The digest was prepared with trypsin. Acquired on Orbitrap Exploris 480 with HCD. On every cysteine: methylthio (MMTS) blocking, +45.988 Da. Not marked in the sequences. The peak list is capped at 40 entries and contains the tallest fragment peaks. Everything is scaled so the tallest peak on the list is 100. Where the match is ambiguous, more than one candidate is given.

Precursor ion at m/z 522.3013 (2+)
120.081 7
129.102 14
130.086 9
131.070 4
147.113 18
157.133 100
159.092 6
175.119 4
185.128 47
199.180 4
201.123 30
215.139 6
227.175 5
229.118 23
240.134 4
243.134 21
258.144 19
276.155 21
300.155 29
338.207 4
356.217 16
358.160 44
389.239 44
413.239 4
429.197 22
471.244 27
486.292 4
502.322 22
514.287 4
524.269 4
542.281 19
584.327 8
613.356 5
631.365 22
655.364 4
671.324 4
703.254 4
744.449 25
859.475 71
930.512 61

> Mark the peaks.
129.102 (y1-18); 130.086 (y1-17); 147.113 (y1); 157.133 (a2); 185.128 (b2); 199.180 (internal IL-28); 201.123 (internal DL-28); 215.139 (internal LE-28); 227.175 (internal IL); 229.118 (internal DL); 243.134 (internal LE); 258.144 (y2-18); 276.155 (y2); 300.155 (b3); 338.207 (internal LEI-18); 356.217 (internal LEI); 358.160 (internal DLE); 389.239 (y3); 413.239 (b4); 429.197 (internal ADLE); 471.244 (internal DLEI); 502.322 (y4); 514.287 (a5); 524.269 (b5-18); 542.281 (b5); 613.356 (y5-18); 631.365 (y5); 655.364 (b6); 744.449 (y6); 859.475 (y7); 930.512 (y8)

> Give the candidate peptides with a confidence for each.
LADLEILEK
Assignment confidence: very likely, 95%

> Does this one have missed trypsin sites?
The peptide contains none.

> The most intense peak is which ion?
m/z 157.133 is due to a2, that is, the first 2 residues (LA), charge 1+, minus CO.

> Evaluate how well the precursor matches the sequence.
From the calculated m/z, 522.3028, an error of -2.9 ppm follows.